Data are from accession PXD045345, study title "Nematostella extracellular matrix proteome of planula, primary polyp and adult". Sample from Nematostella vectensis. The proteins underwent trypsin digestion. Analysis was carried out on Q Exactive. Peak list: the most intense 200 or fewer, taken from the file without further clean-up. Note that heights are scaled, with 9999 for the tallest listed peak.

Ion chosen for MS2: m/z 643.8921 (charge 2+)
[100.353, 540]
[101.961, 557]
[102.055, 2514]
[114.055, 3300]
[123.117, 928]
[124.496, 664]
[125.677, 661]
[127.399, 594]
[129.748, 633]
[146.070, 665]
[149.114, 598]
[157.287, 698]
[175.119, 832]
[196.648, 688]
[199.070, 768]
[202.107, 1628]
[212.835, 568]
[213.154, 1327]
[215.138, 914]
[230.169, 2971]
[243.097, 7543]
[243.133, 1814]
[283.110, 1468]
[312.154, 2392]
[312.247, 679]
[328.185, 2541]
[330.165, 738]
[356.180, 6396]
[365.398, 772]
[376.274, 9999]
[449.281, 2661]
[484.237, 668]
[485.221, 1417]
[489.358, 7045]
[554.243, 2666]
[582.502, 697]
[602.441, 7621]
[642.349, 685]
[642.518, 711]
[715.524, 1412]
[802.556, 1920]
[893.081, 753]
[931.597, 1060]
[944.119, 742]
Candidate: [+42.0106]-AELESILLK[+229.1629] (99%)
Mods: acetylation on the N-terminus and a TMT 6/10/11-plex tag on K9
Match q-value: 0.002
Source protein: Importin N-terminal domain-containing protein (NEMVEDRAFT_v1g248390, A7T0R7)
Protein's organism: Nematostella vectensis
Residues the ladder does not order: none
Interpreted peaks: 376.274 y1; 602.441 y3; 243.097 b2; 489.358 y2; 356.180 b3; 114.055 b1; 230.169 tag ion; 554.243 b5-H2O; 328.185 a3; 102.055 imm E; 312.154 LES-H2O internal; 802.556 y5; 243.133 EL internal; 485.221 b4; 715.524 y4; 931.597 y6; 215.138 EL-CO internal; 330.165 LES internal